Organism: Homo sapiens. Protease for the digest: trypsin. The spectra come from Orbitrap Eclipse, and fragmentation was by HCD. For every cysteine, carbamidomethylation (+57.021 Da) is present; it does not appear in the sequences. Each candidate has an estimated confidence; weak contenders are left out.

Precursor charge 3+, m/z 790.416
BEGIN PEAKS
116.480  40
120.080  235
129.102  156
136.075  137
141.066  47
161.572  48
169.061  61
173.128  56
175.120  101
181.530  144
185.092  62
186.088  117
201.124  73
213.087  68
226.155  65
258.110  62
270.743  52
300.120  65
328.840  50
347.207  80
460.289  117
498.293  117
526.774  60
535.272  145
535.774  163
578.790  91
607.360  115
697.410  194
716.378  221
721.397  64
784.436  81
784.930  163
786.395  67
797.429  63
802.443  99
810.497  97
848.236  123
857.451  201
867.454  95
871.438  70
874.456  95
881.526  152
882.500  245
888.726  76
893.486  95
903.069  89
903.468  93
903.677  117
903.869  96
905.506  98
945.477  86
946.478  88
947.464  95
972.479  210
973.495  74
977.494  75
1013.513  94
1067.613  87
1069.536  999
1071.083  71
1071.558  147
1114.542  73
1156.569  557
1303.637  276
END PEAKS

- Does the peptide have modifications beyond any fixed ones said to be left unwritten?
  No modification to report.

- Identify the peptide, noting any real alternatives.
  ANPKIGIGMLAFSPDSYFLATR
Reliability: confident, 99%

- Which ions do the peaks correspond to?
  120.080 = imm F; 136.075 = imm Y; 169.061 = b2-NH3; 175.120 = y1; 185.092 = int SP; 186.088 = b2; 213.087 = int PD; 226.155 = int PK; 300.120 = int SPD; 347.207 = y3; 460.289 = y4; 498.293 = b10²⁺; 535.272 = y9²⁺; 535.774 = y9²⁺ isotope; 578.790 = y10²⁺; 607.360 = y5; 857.451 = y7; 882.500 = b9; 946.478 = b18-H2O²⁺; 972.479 = y8; 1069.536 = y9; 1156.569 = y10; 1303.637 = y11